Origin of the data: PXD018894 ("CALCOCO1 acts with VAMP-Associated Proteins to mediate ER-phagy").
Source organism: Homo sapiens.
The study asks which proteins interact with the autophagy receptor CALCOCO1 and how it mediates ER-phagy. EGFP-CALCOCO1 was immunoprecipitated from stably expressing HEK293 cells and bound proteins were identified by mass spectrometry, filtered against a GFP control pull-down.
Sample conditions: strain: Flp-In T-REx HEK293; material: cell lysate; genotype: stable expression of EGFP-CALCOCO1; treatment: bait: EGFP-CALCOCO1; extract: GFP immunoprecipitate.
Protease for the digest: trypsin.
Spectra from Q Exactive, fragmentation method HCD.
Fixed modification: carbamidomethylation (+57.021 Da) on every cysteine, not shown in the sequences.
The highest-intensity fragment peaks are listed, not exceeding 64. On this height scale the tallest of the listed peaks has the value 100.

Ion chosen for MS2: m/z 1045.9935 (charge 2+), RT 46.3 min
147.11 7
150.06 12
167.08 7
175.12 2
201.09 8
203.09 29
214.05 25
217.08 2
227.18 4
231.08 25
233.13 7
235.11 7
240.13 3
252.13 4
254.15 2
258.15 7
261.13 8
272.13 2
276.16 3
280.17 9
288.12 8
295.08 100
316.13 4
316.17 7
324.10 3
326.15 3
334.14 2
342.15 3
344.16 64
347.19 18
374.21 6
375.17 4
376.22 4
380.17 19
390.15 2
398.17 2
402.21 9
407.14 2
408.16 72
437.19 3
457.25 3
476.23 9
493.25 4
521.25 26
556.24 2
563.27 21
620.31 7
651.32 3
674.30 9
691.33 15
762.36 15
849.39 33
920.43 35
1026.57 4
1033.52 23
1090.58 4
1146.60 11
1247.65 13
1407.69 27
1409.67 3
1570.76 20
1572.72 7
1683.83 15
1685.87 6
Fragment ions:
mz,ion
147.11,y1
201.09,internal EA
217.08,internal SE
227.18,internal IL
231.08,b2-CH4SO
233.13,internal M[Oxidation]I-CO
258.15,y2-H2O
261.13,internal M[Oxidation]I
276.16,y2
288.12,internal SEA
295.08,b2
324.10,internal YC
344.16,b3-CH4SO
347.19,y3
374.21,internal M[Oxidation]IL
375.17,internal CTL
380.17,a3
390.15,b3-H2O
408.16,b3
457.25,b4-CH4SO
476.23,y4
493.25,a4
521.25,b4
563.27,y5
620.31,b5-CH4SO
674.30,y6-NH3
691.33,y6
762.36,y7
849.39,y8
920.43,y9
1033.52,y10
1146.60,y11
1247.65,y12
1407.69,y13
1570.76,y14
1683.83,y15
Possible peptides: {"M[Oxidation]M[Oxidation]ILYCTLLASAQSEAEK": "99%"}
PTMs: oxidation on M1 and oxidation on M2 | Molecular formula: C88H147N21O31S3 | Calculated monoisotopic mass: 2089.9734 Da | Matched intensity: 79% | Backbone bonds with an ion: 16 of 17 | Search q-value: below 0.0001 | Neutral mass: 2089.972 Da | Order not shown by the fragments: none